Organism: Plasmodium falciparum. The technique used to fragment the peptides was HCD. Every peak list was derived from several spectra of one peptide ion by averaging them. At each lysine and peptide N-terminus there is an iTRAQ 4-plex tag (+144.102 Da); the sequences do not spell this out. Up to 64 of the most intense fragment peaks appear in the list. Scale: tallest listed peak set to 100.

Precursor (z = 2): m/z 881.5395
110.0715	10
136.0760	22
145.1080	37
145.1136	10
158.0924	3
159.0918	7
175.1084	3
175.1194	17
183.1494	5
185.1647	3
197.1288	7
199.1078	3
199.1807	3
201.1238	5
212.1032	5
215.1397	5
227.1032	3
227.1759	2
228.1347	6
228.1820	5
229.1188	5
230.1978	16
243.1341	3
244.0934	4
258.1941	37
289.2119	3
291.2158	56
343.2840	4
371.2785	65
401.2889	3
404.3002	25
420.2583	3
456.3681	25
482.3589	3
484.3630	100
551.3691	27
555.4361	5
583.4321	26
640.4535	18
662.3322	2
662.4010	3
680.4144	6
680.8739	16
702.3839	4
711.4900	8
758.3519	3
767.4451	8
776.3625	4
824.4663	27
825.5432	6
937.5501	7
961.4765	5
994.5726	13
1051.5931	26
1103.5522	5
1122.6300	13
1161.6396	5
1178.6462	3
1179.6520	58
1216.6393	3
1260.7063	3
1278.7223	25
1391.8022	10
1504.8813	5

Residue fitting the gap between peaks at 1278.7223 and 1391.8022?
It works out to 113.0799, which fits leucine or isoleucine (L/I) (residue mass 113.0841).

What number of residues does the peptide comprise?
Residue count: 15.

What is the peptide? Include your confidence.
ILLVGAGGIGSEFLK, probability 0.99

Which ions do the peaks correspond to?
[(291.2158, "y1 +K"), (404.3002, "y2 +L"), (551.3691, "y3 +F"), (680.4144, "y4 +E"), (767.4451, "y5 +S"), (824.4663, "y6 +G"), (937.5501, "y7 +I"), (994.5726, "y8 +G"), (1051.5931, "y9 +G"), (1122.6300, "y10 +A"), (1179.6520, "y11 +G"), (1278.7223, "y12 +V"), (1391.8022, "y13 +L"), (1504.8813, "y14 +L"), (258.1941, "b1 +I"), (371.2785, "b2 +L"), (484.3630, "b3 +L"), (583.4321, "b4 +V"), (640.4535, "b5 +G"), (711.4900, "b6 +A"), (662.4010, "y4-H2O"), (1161.6396, "y11-H2O"), (1260.7063, "y12-H2O"), (230.1978, "a1"), (343.2840, "a2"), (456.3681, "a3"), (555.4361, "a4"), (199.1807, "internal LL-CO"), (227.1759, "internal LL"), (228.1347, "internal VGA"), (145.1080, "cleaved tag")]

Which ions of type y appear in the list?
y1, y2, y3, y4, y5, y6, y7, y8, y9, y10, y11, y12, y13 and y14.

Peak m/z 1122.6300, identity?
m/z 1122.6300 is y10: the last 10 residues (AGGIGSEFLK), charge 1+.